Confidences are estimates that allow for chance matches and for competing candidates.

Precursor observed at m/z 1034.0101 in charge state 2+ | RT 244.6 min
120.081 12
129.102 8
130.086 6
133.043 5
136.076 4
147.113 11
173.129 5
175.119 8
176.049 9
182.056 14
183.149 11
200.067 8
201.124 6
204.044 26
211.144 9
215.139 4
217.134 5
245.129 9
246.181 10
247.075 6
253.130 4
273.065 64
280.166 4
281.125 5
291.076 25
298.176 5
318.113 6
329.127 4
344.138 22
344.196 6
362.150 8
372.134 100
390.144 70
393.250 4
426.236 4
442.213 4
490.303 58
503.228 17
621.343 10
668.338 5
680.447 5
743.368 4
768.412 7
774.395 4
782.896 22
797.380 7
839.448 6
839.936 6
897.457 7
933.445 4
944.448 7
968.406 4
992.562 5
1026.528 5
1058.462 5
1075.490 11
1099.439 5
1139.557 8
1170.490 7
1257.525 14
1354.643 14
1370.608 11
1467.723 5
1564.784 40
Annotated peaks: b3-H2O (372.134), b3 (390.144), b2-H2O (273.065), y4 (490.303), y13 (1564.784), b1 (204.044), b2 (291.076), y13^2 (782.896), b4 (503.228), y11 (1354.643), imm(F) (120.081), y1 (147.113), internal LP-CO (183.149), y5 (621.343), y2 (246.181), internal PF (245.129), internal LP (211.144), a1 (176.049), y9 (1139.557), y1-H2O (129.102), a3 (362.150), y6 (768.412), y7 (897.457), internal PFV (344.196), y1-NH3 (130.086), internal LS (201.124), imm(C(cam)) (133.043), internal LS-CO (173.129), y12 (1467.723), internal PF-CO (217.134), internal PLSQNQ (668.338), internal PLS (298.176), internal PLS-H2O (280.166), internal PLSQ (426.236), y3 (393.250)
Peptide: [Carbamyl]-C[Carbamidomethyl]SVLPLSQNQEFMPFVK
Confidence: confident
Formula: C92H143N23O27S2
Calculated mass: 2065.9965 Da
Precursor error: +4.4 ppm
Explained intensity: 75%
Bonds covered: 14 of 16
Taxon: Homo sapiens

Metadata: Sample origin: Homo sapiens. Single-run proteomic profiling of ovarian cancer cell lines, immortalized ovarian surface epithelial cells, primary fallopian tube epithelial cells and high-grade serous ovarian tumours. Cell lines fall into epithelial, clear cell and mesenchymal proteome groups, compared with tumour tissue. Conditions of this sample: material: cell line; strain: SNU119. The proteins had been digested by trypsin. Frag. method: HCD.